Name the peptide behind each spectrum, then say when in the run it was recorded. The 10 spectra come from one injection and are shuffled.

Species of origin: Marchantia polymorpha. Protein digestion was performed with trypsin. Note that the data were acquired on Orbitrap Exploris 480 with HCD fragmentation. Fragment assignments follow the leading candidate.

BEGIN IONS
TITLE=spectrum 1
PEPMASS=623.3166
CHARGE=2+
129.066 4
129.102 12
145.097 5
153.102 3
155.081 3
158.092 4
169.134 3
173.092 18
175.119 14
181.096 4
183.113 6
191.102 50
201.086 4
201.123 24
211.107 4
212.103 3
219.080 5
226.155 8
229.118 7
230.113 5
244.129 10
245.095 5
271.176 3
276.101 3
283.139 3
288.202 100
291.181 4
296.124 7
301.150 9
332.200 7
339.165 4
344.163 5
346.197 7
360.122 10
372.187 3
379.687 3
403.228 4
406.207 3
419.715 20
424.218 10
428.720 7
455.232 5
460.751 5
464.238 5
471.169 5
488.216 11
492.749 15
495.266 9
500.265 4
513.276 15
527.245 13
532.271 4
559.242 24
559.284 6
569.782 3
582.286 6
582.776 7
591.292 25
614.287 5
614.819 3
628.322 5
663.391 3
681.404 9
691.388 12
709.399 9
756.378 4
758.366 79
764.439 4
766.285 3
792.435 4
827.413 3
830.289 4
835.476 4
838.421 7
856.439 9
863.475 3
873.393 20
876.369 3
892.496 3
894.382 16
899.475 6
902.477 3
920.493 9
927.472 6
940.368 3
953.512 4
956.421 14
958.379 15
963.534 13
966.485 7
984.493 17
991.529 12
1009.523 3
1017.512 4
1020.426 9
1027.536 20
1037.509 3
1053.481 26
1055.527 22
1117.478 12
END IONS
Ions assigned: 191.102: y2, 1017.512: y10, 229.118: b2, 513.276: b4, 709.399: b6, 856.439: b7, 428.720: b7²⁺, 927.472: b8, 464.238: b8²⁺, 984.493: b9, 492.749: b9²⁺, 1055.527: b10, 173.092: y2-H2O, 244.129: y3-H2O, 301.150: y4-H2O, 372.187: y5-H2O, 953.512: y10-CH4SO, 211.107: b2-H2O, 339.165: b3-H2O, 495.266: b4-H2O, 691.388: b6-H2O, 346.197: b6-H2O²⁺, 792.435: b7-CH4SO, 838.421: b7-H2O, 419.715: b7-H2O²⁺, 863.475: b8-CH4SO, 455.232: b8-H2O²⁺, 920.493: b9-CH4SO, 966.485: b9-H2O, 991.529: b10-CH4SO, 1037.509: b10-H2O, 569.782: b11-H2O²⁺, 201.123: a2, 681.404: a6, 899.475: a8, 1027.536: a10, 212.103: int GAT-H2O, 230.113: int GAT, 276.101: int M(+15.99)AG, 344.163: int PVM(+15.99), 500.265: int RPVM(+15.99)
Call: EVQRPVM(+15.99)AGATA (prob. 99%)
RT (min): 30.5

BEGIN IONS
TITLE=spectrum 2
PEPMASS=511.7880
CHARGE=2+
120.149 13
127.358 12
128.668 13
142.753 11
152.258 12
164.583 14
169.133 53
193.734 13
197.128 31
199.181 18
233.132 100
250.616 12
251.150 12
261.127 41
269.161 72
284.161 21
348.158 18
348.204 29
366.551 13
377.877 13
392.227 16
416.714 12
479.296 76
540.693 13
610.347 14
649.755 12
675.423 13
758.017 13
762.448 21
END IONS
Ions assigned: 269.161: y2, 479.296: y4, 675.423: y6, 762.448: y7, 261.127: b2, 348.158: b3, 251.150: y2-H2O, 197.128: b2-CH4SO, 284.161: b3-CH4SO, 233.132: a2, 348.204: int PIH
Call: M(+15.99)ISPVPIHL (prob. 99%)
RT (min): 83.1

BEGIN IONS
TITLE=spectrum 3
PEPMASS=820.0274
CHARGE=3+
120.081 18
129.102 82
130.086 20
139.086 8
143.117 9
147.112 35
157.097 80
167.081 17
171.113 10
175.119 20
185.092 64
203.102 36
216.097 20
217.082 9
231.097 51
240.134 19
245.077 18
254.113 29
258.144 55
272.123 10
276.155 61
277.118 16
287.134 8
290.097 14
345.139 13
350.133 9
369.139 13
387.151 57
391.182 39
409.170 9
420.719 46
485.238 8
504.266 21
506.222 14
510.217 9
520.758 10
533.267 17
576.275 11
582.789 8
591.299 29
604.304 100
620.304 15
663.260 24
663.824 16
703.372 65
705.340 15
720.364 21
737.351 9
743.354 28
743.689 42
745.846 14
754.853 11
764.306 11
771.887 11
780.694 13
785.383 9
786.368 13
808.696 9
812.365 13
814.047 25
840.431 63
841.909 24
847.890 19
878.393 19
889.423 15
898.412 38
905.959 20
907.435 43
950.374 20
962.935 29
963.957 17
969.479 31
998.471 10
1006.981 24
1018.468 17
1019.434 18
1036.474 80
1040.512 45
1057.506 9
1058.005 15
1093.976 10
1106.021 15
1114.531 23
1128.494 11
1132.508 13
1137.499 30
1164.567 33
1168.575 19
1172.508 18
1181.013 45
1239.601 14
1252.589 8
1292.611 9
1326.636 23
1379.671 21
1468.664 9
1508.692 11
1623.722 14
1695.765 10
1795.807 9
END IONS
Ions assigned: 147.112: y1, 276.155: y2, 391.182: y3, 504.266: y4, 591.299: y5, 907.435: y8, 1036.474: y9, 1164.567: y10, 582.789: y10²⁺, 1379.671: y12, 1508.692: y13, 754.853: y13²⁺, 1623.722: y14, 812.365: y14²⁺, 847.890: y15²⁺, 1795.807: y16, 898.412: y16²⁺, 962.935: y17²⁺, 1093.976: y19²⁺, 1137.499: y20²⁺, 1181.013: y21²⁺, 185.092: b2, 272.123: b3, 387.151: b4, 663.260: b6, 764.306: b7, 950.374: b9, 129.102: y1-H2O, 130.086: y1-NH3, 258.144: y2-H2O, 889.423: y8-H2O, 1018.468: y9-H2O, 745.846: y13-H2O²⁺, 1128.494: y20-H2O²⁺, 1172.508: y21-NH3²⁺, 167.081: b2-H2O, 254.113: b3-H2O, 369.139: b4-H2O, 157.097: a2, 203.102: int ET-CO, 216.097: int SQ, 217.082: int ES, 231.097: int ET, 245.077: int DE, 277.118: int FE, 290.097: int SSD, 345.139: int ESQ, 350.133: int SDF, 120.081: immonium F
Call: PSSDFETADESQKESTQSIDEK (prob. 99%)
RT (min): 47.9

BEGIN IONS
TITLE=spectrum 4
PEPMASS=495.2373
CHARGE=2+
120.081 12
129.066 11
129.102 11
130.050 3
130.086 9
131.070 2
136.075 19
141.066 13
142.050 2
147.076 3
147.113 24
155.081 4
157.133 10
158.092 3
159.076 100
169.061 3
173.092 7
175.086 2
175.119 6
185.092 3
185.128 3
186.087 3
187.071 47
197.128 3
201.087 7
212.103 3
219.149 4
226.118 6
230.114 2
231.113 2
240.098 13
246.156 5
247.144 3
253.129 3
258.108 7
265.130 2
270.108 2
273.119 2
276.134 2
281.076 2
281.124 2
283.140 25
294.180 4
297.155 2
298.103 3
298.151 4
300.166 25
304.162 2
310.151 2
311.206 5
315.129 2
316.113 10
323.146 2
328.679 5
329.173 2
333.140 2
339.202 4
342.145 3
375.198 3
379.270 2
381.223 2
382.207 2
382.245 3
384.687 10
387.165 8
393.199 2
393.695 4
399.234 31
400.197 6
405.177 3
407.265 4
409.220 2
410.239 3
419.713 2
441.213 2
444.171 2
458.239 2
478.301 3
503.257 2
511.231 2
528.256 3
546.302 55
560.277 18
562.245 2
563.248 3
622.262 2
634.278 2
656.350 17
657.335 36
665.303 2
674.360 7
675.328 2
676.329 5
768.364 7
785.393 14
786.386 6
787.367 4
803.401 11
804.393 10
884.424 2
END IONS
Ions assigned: 147.113: y1, 300.166: y2, 399.234: y3, 546.302: y4, 674.360: y5, 803.401: y6, 187.071: b2, 316.113: b3, 444.171: b4, 129.102: y1-H2O, 130.086: y1-NH3, 283.140: y2-NH3, 381.223: y3-H2O, 382.207: y3-NH3, 657.335: y5-NH3, 329.173: y5-NH3²⁺, 785.393: y6-H2O, 393.199: y6-H2O²⁺, 393.695: y6-NH3²⁺, 169.061: b2-H2O, 298.103: b3-H2O, 159.076: a2, 173.092: int AE-CO, 201.087: int AE, 219.149: int FV-CO, 230.114: int EQ-CO, 240.098: int EQ-H2O, 247.144: int FV, 253.129: int VH(+15.99), 258.108: int EQ, 276.134: int QF, 387.165: int EQF-H2O, 400.197: int FVH(+15.99), 405.177: int EQF, 528.256: int QFVH(+15.99), 120.081: immonium F
Call: DAEQFVH(+15.99)K (prob. 90%)
RT (min): 42.4

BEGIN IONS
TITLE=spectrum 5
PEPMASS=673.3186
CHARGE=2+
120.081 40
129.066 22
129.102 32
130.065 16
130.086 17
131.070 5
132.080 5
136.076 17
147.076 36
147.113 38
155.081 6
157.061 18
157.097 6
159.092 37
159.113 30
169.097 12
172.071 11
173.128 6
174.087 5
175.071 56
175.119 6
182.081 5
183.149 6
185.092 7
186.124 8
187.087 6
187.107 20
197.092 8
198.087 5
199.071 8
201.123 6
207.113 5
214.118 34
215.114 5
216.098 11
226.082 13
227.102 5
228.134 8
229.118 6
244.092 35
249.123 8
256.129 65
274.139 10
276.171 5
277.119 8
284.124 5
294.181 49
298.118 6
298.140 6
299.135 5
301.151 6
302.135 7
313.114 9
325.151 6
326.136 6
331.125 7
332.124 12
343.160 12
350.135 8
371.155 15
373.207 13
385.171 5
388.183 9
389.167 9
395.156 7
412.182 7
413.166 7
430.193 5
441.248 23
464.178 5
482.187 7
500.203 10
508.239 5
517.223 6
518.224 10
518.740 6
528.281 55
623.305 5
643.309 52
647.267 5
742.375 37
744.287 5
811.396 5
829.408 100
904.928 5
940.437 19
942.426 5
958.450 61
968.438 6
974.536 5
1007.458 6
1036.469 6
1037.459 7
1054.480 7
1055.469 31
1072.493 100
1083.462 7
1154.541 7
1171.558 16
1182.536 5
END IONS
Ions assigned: 147.113: y1, 294.181: y2, 441.248: y3, 528.281: y4, 643.309: y5, 742.375: y6, 829.408: y7, 958.450: y8, 1072.493: y9, 1171.558: y10, 175.071: b2, 274.139: b3, 388.183: b4, 517.223: b5, 129.102: y1-H2O, 130.086: y1-NH3, 276.171: y2-H2O, 811.396: y7-H2O, 940.437: y8-H2O, 1054.480: y9-H2O, 1055.469: y9-NH3, 1154.541: y10-NH3, 157.061: b2-H2O, 256.129: b3-H2O, 371.155: b4-NH3, 500.203: b5-NH3, 147.076: a2, 159.113: int SV-CO, 169.097: int SV-H2O, 186.124: int VN-CO, 187.107: int SV, 214.118: int VN, 216.098: int NE-CO, 226.082: int NE-H2O, 244.092: int NE, 284.124: int SVD-H2O, 301.151: int SVN, 302.135: int SVD, 313.114: int NES-H2O, 325.151: int VNE-H2O, 331.125: int NES, 332.124: int DSF-H2O, 343.160: int VNE, 350.135: int DSF, 389.167: int SVDS, 430.193: int SVNE, 120.081: immonium F
Call: SSVNESVDSFFK (prob. 99%)
RT (min): 83.7

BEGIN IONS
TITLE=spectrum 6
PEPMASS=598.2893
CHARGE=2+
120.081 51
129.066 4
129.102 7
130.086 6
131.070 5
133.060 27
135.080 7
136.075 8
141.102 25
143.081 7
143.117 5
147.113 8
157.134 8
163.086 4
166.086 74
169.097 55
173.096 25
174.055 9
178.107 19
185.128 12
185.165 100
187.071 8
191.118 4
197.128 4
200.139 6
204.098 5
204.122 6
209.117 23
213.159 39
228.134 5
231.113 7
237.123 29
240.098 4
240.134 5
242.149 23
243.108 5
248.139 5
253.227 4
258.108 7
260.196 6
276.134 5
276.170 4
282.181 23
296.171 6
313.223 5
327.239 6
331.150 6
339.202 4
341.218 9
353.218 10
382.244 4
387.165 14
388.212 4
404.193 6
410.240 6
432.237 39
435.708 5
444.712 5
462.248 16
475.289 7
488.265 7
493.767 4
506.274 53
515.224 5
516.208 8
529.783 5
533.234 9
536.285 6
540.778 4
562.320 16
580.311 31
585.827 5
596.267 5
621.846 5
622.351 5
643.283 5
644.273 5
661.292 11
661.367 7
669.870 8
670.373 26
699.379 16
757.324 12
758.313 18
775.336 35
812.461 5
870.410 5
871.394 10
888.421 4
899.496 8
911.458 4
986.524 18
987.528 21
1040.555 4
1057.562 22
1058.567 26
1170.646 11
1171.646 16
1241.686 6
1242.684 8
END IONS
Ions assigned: 166.086: y1, 237.123: y2, 276.134: b2, 404.193: b3, 533.234: b4, 661.292: b5, 775.336: b6, 888.421: b7, 387.165: b3-NH3, 515.224: b4-H2O, 516.208: b4-NH3, 643.283: b5-H2O, 644.273: b5-NH3, 757.324: b6-H2O, 758.313: b6-NH3, 870.410: b7-H2O, 871.394: b7-NH3, 248.139: a2, 120.081: immonium F
Call: QFQEQNLAAF (prob. 99%)
RT (min): 93.6

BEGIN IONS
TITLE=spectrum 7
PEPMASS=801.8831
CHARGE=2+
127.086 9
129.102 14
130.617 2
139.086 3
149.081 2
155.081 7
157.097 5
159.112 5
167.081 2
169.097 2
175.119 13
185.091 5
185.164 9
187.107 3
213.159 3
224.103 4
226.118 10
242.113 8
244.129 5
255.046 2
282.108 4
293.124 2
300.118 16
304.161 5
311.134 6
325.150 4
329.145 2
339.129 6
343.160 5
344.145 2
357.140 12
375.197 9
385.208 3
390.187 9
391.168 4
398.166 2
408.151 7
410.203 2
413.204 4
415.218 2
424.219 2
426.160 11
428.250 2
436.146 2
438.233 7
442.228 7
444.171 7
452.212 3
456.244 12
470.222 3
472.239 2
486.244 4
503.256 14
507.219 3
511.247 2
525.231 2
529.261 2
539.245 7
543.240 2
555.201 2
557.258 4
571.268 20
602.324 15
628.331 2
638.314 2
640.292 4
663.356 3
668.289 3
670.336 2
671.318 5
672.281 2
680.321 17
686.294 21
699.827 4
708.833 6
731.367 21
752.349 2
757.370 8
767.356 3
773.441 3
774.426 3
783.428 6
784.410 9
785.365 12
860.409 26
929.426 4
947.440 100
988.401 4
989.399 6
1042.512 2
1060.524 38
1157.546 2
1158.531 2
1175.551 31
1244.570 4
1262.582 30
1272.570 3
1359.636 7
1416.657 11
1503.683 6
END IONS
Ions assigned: 175.119: y1, 304.161: y2, 375.197: y3, 503.256: y4, 602.324: y5, 731.367: y6, 860.409: y7, 947.440: y8, 1060.524: y9, 1175.551: y10, 1262.582: y11, 1359.636: y12, 680.321: y12²⁺, 1416.657: y13, 708.833: y13²⁺, 1503.683: y14, 752.349: y14²⁺, 187.107: b2, 244.129: b3, 543.240: b6, 929.426: y8-H2O, 1042.512: y9-H2O, 1157.546: y10-H2O, 1158.531: y10-NH3, 1244.570: y11-H2O, 671.318: y12-H2O²⁺, 699.827: y13-H2O²⁺, 169.097: b2-H2O, 226.118: b3-H2O, 410.203: b5-H2O, 525.231: b6-H2O, 638.314: b7-H2O, 159.112: a2, 127.086: int GP-CO, 155.081: int GP, 157.097: int PS-CO, 167.081: int PS-H2O, 185.091: int PS, 224.103: int SGP-H2O, 242.113: int SGP, 282.108: int PSD-H2O, 300.118: int PSD, 311.134: int QAE-H2O, 329.145: int QAE, 357.140: int GPSD, 413.204: int PSDL
Call: VSGPSDLSEEVQAER (prob. 99%)
RT (min): 62.4

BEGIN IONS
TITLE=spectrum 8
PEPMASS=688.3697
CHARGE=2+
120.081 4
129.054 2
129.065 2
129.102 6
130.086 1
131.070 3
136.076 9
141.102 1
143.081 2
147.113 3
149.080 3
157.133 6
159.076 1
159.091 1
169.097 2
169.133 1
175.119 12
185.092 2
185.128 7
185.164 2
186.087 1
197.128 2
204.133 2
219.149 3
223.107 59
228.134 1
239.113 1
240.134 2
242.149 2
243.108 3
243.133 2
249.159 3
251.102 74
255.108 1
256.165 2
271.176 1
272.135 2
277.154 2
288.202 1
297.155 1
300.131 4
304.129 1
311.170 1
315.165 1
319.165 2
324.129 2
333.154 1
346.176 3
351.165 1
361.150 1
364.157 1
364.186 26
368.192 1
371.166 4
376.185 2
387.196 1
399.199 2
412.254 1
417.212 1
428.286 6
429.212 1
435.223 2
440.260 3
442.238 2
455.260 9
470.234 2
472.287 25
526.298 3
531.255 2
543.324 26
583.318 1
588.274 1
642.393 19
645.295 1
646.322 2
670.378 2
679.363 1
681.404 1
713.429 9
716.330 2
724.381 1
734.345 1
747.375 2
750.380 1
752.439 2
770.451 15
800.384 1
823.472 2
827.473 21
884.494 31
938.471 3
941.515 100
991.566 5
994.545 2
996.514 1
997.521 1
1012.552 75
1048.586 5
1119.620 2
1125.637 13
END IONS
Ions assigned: 175.119: y1, 288.202: y2, 472.287: y4, 543.324: y5, 642.393: y6, 713.429: y7, 770.451: y8, 827.473: y9, 884.494: y10, 941.515: y11, 1012.552: y12, 1125.637: y13, 251.102: b2, 364.186: b3, 435.223: b4, 734.345: b9, 271.176: y2-NH3, 455.260: y4-NH3, 526.298: y5-NH3, 752.439: y8-H2O, 994.545: y12-H2O, 346.176: b3-H2O, 417.212: b4-H2O, 531.255: b6-H2O, 588.274: b7-H2O, 645.295: b8-H2O, 716.330: b9-H2O, 223.107: a2, 679.363: precursor-H2O²⁺, 129.065: int AG, 141.102: int AP-CO, 157.133: int LA-CO, 169.097: int AP, 185.092: int PS, 185.128: int LA, 186.087: int AGG, 228.134: int GAV, 242.149: int LAG, 243.108: int AGGG, 249.159: int YL-CO, 277.154: int YL, 136.076: immonium Y
Call: SYLAGGGGAVAPSIR (prob. 99%)
RT (min): 63.8

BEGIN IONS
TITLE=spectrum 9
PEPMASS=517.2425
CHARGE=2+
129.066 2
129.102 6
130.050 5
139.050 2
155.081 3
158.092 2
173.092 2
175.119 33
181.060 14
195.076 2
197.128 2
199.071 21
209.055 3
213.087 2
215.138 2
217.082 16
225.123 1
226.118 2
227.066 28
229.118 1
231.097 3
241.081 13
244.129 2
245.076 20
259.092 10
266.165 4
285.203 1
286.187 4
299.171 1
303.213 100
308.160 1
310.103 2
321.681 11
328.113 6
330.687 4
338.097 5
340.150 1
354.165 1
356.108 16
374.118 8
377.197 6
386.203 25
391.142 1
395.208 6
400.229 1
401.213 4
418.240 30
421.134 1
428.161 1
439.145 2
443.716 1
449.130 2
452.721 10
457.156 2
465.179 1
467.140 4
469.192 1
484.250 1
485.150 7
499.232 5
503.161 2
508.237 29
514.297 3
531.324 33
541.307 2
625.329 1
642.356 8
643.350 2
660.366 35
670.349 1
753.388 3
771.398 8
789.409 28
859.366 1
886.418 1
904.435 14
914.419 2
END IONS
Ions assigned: 175.119: y1, 303.213: y2, 418.240: y3, 531.324: y4, 266.165: y4²⁺, 660.366: y5, 330.687: y5²⁺, 789.409: y6, 395.208: y6²⁺, 904.435: y7, 452.721: y7²⁺, 245.076: b2, 374.118: b3, 503.161: b4, 859.366: b7, 158.092: y1-NH3, 285.203: y2-H2O, 286.187: y2-NH3, 400.229: y3-H2O, 401.213: y3-NH3, 514.297: y4-NH3, 642.356: y5-H2O, 321.681: y5-H2O²⁺, 771.398: y6-H2O, 386.203: y6-H2O²⁺, 886.418: y7-H2O, 443.716: y7-H2O²⁺, 227.066: b2-H2O, 356.108: b3-H2O, 485.150: b4-H2O, 217.082: a2, 508.237: precursor-H2O²⁺, 229.118: int LD, 231.097: int EE-CO, 241.081: int EE-H2O, 244.129: int DK, 259.092: int EE
Call: EDEELDKR (prob. 99%)
RT (min): 45.4

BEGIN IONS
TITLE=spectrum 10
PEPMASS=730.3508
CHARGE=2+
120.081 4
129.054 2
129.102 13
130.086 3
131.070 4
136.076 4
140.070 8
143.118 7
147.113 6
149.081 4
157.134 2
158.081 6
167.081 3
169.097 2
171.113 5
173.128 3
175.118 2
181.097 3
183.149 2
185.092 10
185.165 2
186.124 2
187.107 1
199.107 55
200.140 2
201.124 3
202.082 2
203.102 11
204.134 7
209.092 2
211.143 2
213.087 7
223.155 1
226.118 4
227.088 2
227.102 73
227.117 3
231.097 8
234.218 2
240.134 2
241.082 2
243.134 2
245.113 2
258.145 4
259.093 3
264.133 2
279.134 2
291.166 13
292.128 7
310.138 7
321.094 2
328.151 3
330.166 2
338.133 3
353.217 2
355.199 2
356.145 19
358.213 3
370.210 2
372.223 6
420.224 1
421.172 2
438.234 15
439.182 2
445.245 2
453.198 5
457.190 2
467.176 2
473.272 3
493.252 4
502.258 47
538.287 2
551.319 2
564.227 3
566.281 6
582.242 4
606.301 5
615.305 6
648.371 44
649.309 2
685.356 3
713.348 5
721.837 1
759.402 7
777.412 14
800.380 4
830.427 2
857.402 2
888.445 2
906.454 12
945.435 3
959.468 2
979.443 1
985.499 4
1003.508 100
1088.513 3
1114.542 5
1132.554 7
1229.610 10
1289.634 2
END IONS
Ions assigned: 147.113: y1, 204.134: y2, 291.166: y3, 438.234: y4, 551.319: y5, 648.371: y6, 777.412: y7, 906.454: y8, 1003.508: y9, 502.258: y9²⁺, 1132.554: y10, 1229.610: y11, 615.305: y11²⁺, 231.097: b2, 328.151: b3, 457.190: b4, 129.102: y1-H2O, 130.086: y1-NH3, 186.124: y2-H2O, 187.107: y2-NH3, 420.224: y4-H2O, 759.402: y7-H2O, 888.445: y8-H2O, 985.499: y9-H2O, 493.252: y9-H2O²⁺, 1114.542: y10-H2O, 606.301: y11-H2O²⁺, 213.087: b2-H2O, 310.138: b3-H2O, 439.182: b4-H2O, 203.102: a2, 721.837: precursor-NH3²⁺, 171.113: int TP-CO, 181.097: int TP-H2O, 183.149: int PI-CO, 199.107: int TP, 209.092: int PE-H2O, 211.143: int PI, 227.102: int PE, 241.082: int EE-H2O, 259.093: int EE, 292.128: int FSG, 338.133: int EPE-H2O, 356.145: int EPE, 358.213: int PIF, 445.245: int PIFS, 453.198: int PEPE, 566.281: int PEEPI, 582.242: int PEPEE, 713.348: int PEEPIF, 120.081: immonium F
Call: ETPEPEEPIFSGK (prob. 99%)
RT (min): 66.5